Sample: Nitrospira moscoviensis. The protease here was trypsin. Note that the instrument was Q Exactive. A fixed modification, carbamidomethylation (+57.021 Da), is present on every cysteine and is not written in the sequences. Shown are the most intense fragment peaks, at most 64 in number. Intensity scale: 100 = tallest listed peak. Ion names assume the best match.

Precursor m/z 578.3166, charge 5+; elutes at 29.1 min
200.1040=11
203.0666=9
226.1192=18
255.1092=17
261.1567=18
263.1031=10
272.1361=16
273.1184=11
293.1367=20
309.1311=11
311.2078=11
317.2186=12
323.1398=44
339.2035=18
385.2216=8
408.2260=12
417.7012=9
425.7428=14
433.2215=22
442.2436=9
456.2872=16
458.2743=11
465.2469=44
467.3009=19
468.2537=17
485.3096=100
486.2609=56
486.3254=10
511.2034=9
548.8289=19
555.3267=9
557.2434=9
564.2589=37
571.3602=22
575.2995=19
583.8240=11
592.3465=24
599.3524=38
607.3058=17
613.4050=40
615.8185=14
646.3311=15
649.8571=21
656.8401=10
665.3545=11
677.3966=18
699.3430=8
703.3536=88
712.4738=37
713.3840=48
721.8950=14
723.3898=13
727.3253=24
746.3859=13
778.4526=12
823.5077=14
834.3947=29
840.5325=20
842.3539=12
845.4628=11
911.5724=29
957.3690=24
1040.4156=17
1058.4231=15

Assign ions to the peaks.
485.3096	y(5)
486.2609	b(4)
613.4050	y(6)
599.3524	b(5)
712.4738	y(7)
911.5724	y(9)
592.3465	y(12)²⁺
571.3602	a(5)
649.8571	y(13)²⁺
840.5325	y(8)
548.8289	y(11)²⁺
339.2035	internal PAGL
226.1192	internal PAG
468.2537	b(4)-H2O
255.1092	b(2)-NH3
607.3058	b(10)-NH3²⁺
272.1361	b(2)
456.2872	y(9)²⁺
615.8185	b(10)²⁺
823.5077	y(8)-NH3
721.8950	b(12)²⁺
723.3898	y(14)²⁺
317.2186	y(3)
665.3545	b(11)²⁺
583.8240	y(12)-NH3²⁺
200.1040	internal QA
458.2743	a(4)
273.1184	internal SGQ
263.1031	internal FD
656.8401	b(11)-NH3²⁺
203.0666	internal DS
385.2216	b(3)

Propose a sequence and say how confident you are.
DRLTINM[+15.9949]VDRVLFDSGQAQVKPAGLK [almost certain]